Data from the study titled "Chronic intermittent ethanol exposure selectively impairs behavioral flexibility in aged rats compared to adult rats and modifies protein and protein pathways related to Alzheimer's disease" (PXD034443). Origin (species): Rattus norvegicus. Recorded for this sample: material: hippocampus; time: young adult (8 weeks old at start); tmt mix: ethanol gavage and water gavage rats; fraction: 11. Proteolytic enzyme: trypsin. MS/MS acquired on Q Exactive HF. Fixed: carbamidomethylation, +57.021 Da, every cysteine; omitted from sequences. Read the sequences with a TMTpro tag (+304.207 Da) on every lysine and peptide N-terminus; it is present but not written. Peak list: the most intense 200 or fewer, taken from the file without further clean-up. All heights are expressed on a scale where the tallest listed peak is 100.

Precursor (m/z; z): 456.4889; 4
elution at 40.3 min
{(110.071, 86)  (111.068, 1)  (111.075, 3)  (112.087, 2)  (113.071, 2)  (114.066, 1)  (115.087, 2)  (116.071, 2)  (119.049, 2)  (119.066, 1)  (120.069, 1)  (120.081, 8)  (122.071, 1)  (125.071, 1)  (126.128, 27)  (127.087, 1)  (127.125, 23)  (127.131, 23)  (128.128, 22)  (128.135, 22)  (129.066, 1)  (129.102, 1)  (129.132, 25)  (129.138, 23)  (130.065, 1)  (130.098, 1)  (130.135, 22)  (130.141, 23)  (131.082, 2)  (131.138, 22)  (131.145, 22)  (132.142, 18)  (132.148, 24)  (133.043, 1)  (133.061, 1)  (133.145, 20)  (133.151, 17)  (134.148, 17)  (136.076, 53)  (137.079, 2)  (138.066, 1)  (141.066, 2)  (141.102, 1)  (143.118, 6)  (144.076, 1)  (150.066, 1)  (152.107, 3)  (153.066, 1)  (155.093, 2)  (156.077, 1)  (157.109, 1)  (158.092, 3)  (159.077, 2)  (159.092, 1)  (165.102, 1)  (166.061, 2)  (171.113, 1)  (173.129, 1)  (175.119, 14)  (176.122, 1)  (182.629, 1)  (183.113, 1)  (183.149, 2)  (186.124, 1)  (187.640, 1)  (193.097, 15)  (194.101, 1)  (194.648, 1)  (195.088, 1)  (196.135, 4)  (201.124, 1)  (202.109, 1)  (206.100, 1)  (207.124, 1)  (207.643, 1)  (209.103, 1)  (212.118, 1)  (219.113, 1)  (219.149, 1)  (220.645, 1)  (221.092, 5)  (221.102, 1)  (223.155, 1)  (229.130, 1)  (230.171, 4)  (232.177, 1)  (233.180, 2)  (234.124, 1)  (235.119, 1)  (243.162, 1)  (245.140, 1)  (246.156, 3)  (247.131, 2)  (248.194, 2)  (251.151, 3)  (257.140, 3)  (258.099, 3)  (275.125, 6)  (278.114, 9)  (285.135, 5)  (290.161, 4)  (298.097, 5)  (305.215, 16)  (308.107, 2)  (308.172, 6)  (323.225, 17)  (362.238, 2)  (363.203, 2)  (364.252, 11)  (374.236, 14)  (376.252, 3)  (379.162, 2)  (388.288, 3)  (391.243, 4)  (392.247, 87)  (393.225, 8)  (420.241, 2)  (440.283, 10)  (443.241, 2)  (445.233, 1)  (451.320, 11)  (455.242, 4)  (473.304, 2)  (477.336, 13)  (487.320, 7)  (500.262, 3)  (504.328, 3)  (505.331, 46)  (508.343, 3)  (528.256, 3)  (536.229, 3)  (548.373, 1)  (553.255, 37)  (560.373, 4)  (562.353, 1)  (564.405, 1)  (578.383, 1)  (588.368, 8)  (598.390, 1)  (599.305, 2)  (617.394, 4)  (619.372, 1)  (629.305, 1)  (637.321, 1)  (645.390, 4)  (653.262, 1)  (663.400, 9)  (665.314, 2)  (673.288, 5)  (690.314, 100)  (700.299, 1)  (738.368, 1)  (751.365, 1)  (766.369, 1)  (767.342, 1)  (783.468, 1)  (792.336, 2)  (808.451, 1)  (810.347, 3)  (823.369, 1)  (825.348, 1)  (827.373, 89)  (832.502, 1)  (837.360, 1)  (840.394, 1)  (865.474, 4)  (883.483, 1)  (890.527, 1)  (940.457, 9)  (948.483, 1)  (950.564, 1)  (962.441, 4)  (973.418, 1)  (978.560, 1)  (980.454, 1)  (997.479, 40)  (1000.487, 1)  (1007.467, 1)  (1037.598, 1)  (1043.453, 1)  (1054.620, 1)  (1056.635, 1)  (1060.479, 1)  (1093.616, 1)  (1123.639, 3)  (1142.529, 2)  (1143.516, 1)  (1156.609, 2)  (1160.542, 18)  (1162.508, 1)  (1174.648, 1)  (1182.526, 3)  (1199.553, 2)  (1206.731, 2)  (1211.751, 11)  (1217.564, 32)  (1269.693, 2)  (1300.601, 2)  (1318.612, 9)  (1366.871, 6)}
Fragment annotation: y1 = 175.119, y2 = 246.156, y3 = 393.225, y4 = 553.255, y5 = 690.314, y6 = 827.373, y7 = 940.457, y8 = 997.479, y9 = 1160.542, y10 = 1217.564, y11 = 1318.612, b1 = 392.247, b2 = 505.331, b4 = 663.400, b6 = 883.483, y1-H2O = 157.109, y1-NH3 = 158.092, y2-NH3 = 229.130, y4-NH3 = 536.229, y5-NH3 = 673.288, y6-NH3 = 810.347, y8-NH3 = 980.454, y9-NH3 = 1143.516, y11-H2O = 1300.601, b2-H2O = 487.320, b3-H2O = 588.368, b4-H2O = 645.390, b5-H2O = 808.451, b6-H2O = 865.474, b7-H2O = 978.560, a1 = 364.252, a2 = 477.336, a3 = 578.383, internal TG-CO = 131.082, internal TG-H2O = 141.066, internal GI-CO = 143.118, internal TG = 159.077, internal GI = 171.113, internal GY-CO = 193.097, internal FA = 219.113, internal GY = 221.092, internal IH-CO = 223.155, internal HH-CO = 247.131, internal IH = 251.151, internal HH = 275.125, internal GYG = 278.114, internal HC = 298.097, internal CF = 308.107, internal GIH = 308.172, internal TGYG = 379.162, internal GIHH = 445.233, imm(H) = 110.071, imm(R-NH3) = 112.087, imm(F) = 120.081, imm(C(cam)) = 133.043, imm(Y) = 136.076, tag ion = 305.215, reporter ion = 126.128, reporter ion = 127.125, reporter ion = 127.131, reporter ion = 128.128, reporter ion = 128.135, reporter ion = 129.132, reporter ion = 129.138, reporter ion = 130.135, reporter ion = 130.141, reporter ion = 131.138, reporter ion = 131.145, reporter ion = 132.142, reporter ion = 132.148, reporter ion = 133.145, reporter ion = 133.151, reporter ion = 134.148, imm(H) iso1 = 111.075, imm(Y) iso1 = 137.079, y1 iso1 = 176.122, internal GY-CO iso1 = 194.101
Best candidate: SLTGYGIHHCFAR
Estimated confidence: 0.99
Runners-up: nothing close
PTMs: only the fixed ones | Mass error: -0.2 ppm | Bonds covered: 12 of 12 | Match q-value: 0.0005 | Order taken from the database: none